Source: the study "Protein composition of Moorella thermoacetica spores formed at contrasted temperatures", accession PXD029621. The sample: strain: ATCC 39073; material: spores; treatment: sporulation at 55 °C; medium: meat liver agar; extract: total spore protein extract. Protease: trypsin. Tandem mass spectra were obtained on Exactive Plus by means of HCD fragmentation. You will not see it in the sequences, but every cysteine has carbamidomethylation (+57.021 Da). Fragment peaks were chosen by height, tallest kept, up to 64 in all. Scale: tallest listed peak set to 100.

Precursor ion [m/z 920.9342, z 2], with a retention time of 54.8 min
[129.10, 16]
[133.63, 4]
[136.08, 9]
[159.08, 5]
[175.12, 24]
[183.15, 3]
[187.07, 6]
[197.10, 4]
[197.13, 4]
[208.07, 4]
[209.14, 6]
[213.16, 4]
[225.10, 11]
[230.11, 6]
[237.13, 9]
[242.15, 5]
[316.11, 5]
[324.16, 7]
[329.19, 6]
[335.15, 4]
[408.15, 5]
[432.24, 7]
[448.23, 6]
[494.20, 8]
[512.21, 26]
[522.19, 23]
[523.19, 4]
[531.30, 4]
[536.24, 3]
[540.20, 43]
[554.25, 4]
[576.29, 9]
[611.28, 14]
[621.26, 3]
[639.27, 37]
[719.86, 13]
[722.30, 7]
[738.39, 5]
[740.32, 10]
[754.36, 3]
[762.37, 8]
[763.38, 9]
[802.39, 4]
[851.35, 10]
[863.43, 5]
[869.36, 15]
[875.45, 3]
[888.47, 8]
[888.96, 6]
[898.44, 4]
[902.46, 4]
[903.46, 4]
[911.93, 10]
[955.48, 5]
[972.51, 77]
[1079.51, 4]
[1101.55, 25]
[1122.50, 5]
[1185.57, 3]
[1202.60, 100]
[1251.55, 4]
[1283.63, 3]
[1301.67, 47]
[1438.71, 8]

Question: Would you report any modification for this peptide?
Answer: No reportable modification.

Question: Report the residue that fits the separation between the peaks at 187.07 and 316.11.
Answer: The spacing comes out at 129.04. That corresponds to glutamate (E), residue mass 129.04.

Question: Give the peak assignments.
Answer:
159.08 → a2
175.12 → y1
187.07 → b2
197.10 → internal SH-CO
209.14 → internal HV-CO
225.10 → internal SH
237.13 → internal HV
242.15 → internal QL
316.11 → b3
324.16 → internal SHV
335.15 → y2
448.23 → y3
512.21 → a5
522.19 → b5-H2O
540.20 → b5
576.29 → y4
611.28 → a6
621.26 → b6-H2O
639.27 → b6
719.86 → y11²⁺
722.30 → b7-H2O
740.32 → b7
762.37 → y5
763.38 → y12²⁺
851.35 → b8-H2O
863.43 → y14²⁺
869.36 → b8
875.45 → y6
911.93 → parent-H2O²⁺
955.48 → y7-NH3
972.51 → y7
1101.55 → y8
1185.57 → y9-NH3
1202.60 → y9
1301.67 → y10
1438.71 → y11

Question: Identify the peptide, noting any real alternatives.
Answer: DAESHVTEPLWQLCR - firm

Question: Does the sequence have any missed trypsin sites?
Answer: Missed cleavages: none.

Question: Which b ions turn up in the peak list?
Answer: b2, b3, b5, b6, b7 and b8.

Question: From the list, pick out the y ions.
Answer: y1, y2, y3, y4, y5, y6, y7, y8, y9, y10, y11, y12 and y14.